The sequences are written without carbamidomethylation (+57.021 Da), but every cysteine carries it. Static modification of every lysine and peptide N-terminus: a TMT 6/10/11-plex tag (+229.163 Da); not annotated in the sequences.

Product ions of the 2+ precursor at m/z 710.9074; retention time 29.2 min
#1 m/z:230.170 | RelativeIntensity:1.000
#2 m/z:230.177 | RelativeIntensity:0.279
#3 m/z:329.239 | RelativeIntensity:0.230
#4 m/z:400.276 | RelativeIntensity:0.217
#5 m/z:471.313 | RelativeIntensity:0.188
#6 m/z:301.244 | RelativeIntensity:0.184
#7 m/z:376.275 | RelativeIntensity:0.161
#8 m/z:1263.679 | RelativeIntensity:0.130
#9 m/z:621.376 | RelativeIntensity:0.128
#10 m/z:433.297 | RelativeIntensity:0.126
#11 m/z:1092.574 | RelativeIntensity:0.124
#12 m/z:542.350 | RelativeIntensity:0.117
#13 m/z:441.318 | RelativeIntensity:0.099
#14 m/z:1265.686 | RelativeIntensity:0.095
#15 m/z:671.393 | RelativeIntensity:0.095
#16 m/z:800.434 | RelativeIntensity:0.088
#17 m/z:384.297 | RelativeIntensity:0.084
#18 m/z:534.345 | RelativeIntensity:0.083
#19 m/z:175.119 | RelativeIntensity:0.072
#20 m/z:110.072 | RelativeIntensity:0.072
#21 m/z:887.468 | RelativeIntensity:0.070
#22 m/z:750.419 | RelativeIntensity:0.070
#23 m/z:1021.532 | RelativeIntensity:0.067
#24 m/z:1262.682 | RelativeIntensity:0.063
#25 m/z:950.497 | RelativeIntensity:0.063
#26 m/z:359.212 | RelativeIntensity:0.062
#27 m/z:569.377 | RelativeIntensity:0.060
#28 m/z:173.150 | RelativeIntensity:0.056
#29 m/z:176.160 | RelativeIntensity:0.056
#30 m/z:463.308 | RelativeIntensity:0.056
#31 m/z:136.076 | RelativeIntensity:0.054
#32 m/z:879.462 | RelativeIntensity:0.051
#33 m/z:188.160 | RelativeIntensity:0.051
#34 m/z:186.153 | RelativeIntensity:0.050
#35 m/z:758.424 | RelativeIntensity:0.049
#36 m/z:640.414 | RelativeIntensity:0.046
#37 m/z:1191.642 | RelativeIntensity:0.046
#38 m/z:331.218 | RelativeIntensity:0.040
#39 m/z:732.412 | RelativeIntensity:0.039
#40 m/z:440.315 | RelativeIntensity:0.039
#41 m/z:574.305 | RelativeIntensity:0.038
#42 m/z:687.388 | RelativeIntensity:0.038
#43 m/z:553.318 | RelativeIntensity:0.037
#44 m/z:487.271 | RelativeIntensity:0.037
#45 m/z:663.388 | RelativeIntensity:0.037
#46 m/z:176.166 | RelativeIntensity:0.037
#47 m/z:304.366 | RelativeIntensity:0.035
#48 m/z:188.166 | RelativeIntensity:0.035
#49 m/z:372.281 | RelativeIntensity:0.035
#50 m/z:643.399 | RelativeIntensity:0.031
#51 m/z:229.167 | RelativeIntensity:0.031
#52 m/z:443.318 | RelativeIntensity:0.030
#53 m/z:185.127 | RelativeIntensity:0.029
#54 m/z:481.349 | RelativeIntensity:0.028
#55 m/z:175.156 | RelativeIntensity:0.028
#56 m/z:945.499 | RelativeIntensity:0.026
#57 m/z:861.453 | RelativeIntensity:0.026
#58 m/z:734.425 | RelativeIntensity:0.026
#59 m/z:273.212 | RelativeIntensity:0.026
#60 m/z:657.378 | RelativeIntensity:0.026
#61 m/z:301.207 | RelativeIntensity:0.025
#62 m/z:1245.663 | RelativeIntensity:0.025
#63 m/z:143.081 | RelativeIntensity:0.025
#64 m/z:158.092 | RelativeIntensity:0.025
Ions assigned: y1 +K = 376.275, y2 +G = 433.297, y3 +T = 534.345, y4 +S = 621.376, y5 +E = 750.419, y6 +E = 879.462, y7 +A = 950.497, y8 +A = 1021.532, y9 +A = 1092.574, b1 +V = 329.239, b2 +A = 400.276, b3 +A = 471.313, b4 +A = 542.350, b5 +E = 671.393, b6 +E = 800.434, b7 +S = 887.468, y5-H2O = 732.412, y6-H2O = 861.453, a1 = 301.244, a2 = 372.281, a3 = 443.318, a5 = 643.399, internal AA = 143.081, whole tag = 230.170
Best hit: VAAAEESTGK (99%)
Molecular formula: C55[13C]8H107N13[15N]2O21
Monoisotopic mass: 1419.7975 Da
Precursor error: +1.9 ppm
Cleavages seen: 9 of 9
Source protein: Copine-7 (CPNE7, Q9UBL6)
Protein positions: 498-507
Taxon: Homo sapiens
Precursor neutral mass: 1419.800 Da

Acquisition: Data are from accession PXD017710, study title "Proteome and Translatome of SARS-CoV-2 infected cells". The analysed material came from Homo sapiens. Recorded for this sample: run type: fraction series; material: cells; fraction: 2. The sample was digested using trypsin. Recorded with HCD fragmentation (instrument: Q Exactive HF).